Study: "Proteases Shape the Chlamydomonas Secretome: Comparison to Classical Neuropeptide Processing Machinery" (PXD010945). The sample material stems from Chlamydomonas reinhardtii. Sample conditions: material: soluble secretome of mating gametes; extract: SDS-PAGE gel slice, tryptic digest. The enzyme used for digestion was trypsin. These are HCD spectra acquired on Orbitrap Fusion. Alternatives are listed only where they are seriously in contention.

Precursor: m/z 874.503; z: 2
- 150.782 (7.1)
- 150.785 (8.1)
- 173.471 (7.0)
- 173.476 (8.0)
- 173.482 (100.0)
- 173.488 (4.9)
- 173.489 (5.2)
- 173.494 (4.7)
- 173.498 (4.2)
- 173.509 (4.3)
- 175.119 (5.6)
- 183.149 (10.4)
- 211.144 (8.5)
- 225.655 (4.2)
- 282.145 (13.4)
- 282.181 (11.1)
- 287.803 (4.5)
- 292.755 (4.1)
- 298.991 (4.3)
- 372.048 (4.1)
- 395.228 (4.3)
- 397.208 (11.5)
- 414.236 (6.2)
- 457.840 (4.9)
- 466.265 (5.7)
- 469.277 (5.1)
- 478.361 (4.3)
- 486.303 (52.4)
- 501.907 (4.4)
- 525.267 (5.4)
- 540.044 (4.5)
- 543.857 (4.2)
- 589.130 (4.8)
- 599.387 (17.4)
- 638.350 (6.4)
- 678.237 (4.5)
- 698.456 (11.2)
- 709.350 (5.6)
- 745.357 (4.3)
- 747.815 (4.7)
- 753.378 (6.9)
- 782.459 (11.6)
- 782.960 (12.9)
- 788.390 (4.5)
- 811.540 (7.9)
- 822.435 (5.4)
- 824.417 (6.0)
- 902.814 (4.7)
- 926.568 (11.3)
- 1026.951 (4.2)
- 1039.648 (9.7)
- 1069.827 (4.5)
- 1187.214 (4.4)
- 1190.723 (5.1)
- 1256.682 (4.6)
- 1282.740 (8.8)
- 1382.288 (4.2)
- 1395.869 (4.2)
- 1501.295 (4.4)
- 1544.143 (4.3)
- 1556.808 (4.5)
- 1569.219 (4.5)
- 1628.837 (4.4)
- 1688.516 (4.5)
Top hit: [Acetyl]-AAPLADQLDIVIPTIR
Conf.: 99%
From protein: UDP-arabinopyranose mutase (EZY11, A2PZC2)
Taxon: Chlamydomonas reinhardtii
Ions assigned:
  175.12 y1
  282.15 b3
  282.18 internal APL
  395.23 b4
  397.21 internal PLAD
  466.27 b5
  469.28 y4-NH3
  486.30 y4
  525.27 internal PLADQ
  599.39 y5
  638.35 internal PLADQL
  698.46 y6
  709.35 b7
  782.46 y14^2
  782.96 y14^2 13C
  811.54 y7
  822.44 b8
  926.57 y8
  1039.65 y9
  1282.74 y11